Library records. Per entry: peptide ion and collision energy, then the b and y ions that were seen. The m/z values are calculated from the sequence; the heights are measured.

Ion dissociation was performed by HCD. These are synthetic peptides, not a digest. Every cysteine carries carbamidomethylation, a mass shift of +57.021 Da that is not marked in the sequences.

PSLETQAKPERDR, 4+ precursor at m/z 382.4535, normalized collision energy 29
175.119 208 y1+
185.092 100 b2+
223.627 32 y3++
298.176 62 b3+
336.675 316 y5++
367.532 132 y9+++
400.722 123 y6++
410.546 46 y10+++
427.219 102 b4+
428.232 24 b8++
436.241 523 y7++
448.241 160 y11+++
477.251 260 y12+++
500.270 203 y8++
528.266 38 b5+
550.794 627 y9++
615.315 999 y10++
671.857 27 y11++
672.342 71 y5+

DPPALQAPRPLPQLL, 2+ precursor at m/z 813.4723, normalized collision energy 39
132.102 71 y1+
213.087 839 b2+
245.186 85 y2+
310.140 838 b3+
381.177 795 b4+
470.297 375 y4+
494.261 227 b5+
622.320 108 b6+
680.434 126 y6+
693.357 111 b7+
755.959 74 y14++
836.535 51 y7+
933.588 999 y8+
1004.625 783 y9+
1132.684 782 y10+
1245.768 395 y11+
1316.805 332 y12+
1413.858 598 y13+

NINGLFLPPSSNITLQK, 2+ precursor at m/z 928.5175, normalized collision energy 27
147.113 5 y1+
228.134 51 b2+
342.177 12 b3+
399.199 66 b4+
489.303 11 y4+
512.283 50 b5+
542.803 34 y10++
659.351 82 b6+
716.430 8 y6+
772.435 80 b7+
987.547 48 y9+
1084.600 999 y10+
1197.684 152 y11+
1344.752 153 y12+
1514.858 35 y14+

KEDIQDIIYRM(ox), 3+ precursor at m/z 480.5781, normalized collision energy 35
166.053 305 y1+
243.112 20 y3++
258.145 80 b2+
299.655 97 y4++
307.661 79 b5++
322.154 85 y2+
365.174 52 b6++
373.172 138 b3+
485.218 929 y3+
598.302 999 y4+
614.314 109 b5+
711.386 70 y5+
729.341 818 b6+
826.413 115 y6+
842.425 117 b7+

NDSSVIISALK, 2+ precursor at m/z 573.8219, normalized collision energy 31
147.113 758 y1+
230.077 999 b2+
260.197 534 y2+
317.109 231 b3+
331.234 176 y3+
418.266 409 y4+
531.350 513 y5+
644.434 898 y6+
743.503 426 y7+
830.535 665 y8+
917.567 834 y9+
1032.594 136 y10+

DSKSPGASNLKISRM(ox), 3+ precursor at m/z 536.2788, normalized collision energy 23
166.053 65 y1+
203.066 29 b2+
325.686 31 y5++
331.161 124 b3+
409.186 42 y3+
418.193 178 b4+
422.693 30 b9++
479.235 42 b10++
482.766 30 y8++
522.270 181 y4+
546.795 45 y10++
595.322 895 y11++
599.825 25 b12++
638.838 999 y12++
650.365 73 y5+
702.885 71 y13++
844.380 34 b9+

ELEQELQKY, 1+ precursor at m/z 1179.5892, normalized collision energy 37
182.081 24 y1+
243.134 999 b2+
310.176 637 y2+
372.177 562 b3+
438.235 36 y3+
500.235 463 b4+
551.319 41 y4+
629.278 453 b5+

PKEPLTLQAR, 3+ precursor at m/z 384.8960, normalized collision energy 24
175.119 188 y1+
187.611 38 y3++
226.155 66 b2+
226.629 23 b4++
244.153 164 y4++
246.156 202 y2+
283.171 176 b5++
294.677 114 y5++
333.695 167 b6++
355.198 63 b3+
374.215 999 y3+
390.237 124 b7++
452.250 65 b4+
454.266 43 b8++
487.299 691 y4+
528.314 44 y9++
565.334 96 b5+
588.346 535 y5+
666.382 158 b6+
701.430 12 y6+
779.466 17 b7+

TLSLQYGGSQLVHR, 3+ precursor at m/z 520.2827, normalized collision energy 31
175.119 207 y1+
215.139 592 b2+
302.171 94 b3+
312.178 284 y2+
370.214 28 y6++
398.725 55 y7++
411.246 225 y3+
427.236 127 y8++
508.767 377 y9++
524.330 159 y4+
543.314 23 b5+
572.797 354 y10++
629.339 216 y11++
652.389 70 y5+
672.855 999 y12++
706.377 39 b6+
729.397 51 y13++
739.421 76 y6+
796.442 148 y7+
853.464 484 y8+
1016.527 409 y9+
1144.586 73 y10+

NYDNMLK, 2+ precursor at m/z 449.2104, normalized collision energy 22
147.113 263 y1+
260.197 105 y2+
278.114 196 b2+
391.237 36 y3+
392.189 162 y6++
393.140 20 b3+
505.280 185 y4+
507.183 6 b4+
620.307 999 y5+
638.224 22 b5+
751.308 12 b6+
783.371 275 y6+

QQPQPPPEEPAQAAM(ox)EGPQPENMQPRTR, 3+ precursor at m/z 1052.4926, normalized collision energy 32
175.119 60 y1+
257.124 483 b2+
276.167 24 y2+
354.177 217 b3+
451.735 32 y7++
482.236 80 b4+
529.320 42 y4+
564.783 82 y9++
657.379 17 y5+
677.338 27 y11++
705.849 111 y12++
770.370 19 y13++
879.406 32 y15++
902.463 25 y7+
914.925 22 y16++
1031.505 163 y8+
1062.999 302 y19++
1127.521 89 y20++
1128.532 57 b10+
1192.042 42 y21++
1240.568 269 y22++
1289.095 273 y23++
1337.621 999 y24++
1401.650 30 y25++
1410.691 83 y12+
1450.177 379 y26++

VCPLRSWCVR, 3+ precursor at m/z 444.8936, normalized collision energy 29
175.119 55 y1+
260.106 58 b2+
432.219 13 y6++
488.761 30 y7++
537.287 999 y8++
617.303 199 y9++
707.329 29 y5+

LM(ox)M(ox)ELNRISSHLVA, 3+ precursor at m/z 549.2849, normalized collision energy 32
189.123 355 y2+
261.127 283 b2+
302.207 32 y3+
460.720 79 b7++
498.783 43 y9++
517.262 52 b8++
555.325 67 y10++
560.778 51 b9++
604.294 57 b10++
619.846 96 y11++
672.824 999 b11++
693.364 212 y12++
729.366 181 b12++
766.882 121 y13++
1033.517 43 b8+
1120.549 63 b9+
1207.581 249 b10+